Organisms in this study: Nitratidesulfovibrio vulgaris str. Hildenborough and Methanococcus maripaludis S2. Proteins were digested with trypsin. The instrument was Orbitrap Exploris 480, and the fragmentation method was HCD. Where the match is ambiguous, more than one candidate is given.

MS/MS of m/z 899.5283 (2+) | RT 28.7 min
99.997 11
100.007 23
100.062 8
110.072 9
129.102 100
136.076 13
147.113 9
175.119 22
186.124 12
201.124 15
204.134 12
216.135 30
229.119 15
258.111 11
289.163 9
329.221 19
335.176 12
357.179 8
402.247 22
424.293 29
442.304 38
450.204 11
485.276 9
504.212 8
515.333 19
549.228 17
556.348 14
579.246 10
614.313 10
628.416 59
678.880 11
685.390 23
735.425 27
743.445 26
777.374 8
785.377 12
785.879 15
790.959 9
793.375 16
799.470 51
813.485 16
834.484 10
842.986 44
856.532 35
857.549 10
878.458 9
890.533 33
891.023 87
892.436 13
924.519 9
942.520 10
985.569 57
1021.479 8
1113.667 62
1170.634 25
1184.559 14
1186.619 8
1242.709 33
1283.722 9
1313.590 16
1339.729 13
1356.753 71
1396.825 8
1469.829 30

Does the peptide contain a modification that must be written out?
No, none.

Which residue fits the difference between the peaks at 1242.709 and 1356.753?
It works out to 114.044, which fits asparagine (N) (residue mass 114.043).

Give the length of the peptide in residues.
15 amino acid residues.

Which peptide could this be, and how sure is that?
* ISKLNEKELDIILNR: 0.99

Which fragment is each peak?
{"y1": 175.119, "b2": 201.124, "internal-SK": 216.135, "internal-LD": 229.119, "y2": 289.163, "b3": 329.221, "internal-LNE": 357.179, "y3": 402.247, "b4-H2O": 424.293, "b4": 442.304, "internal-KLNE": 485.276, "y4": 515.333, "b5": 556.348, "y5": 628.416, "y11^2": 678.880, "b6": 685.390, "y12^2": 735.425, "y6": 743.445, "y13-NH3^2": 790.959, "y13^2": 799.470, "b7": 813.485, "y14^2": 842.986, "y7": 856.532, "precursor-NH3^2": 891.023, "b8-H2O": 924.519, "b8": 942.520, "y8": 985.569, "y9": 1113.667, "b10": 1170.634, "y10": 1242.709, "b11": 1283.722, "y11-NH3": 1339.729, "y11": 1356.753, "y12": 1469.829}

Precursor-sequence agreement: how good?
The expected m/z is 899.5253, making the error +3.4 ppm.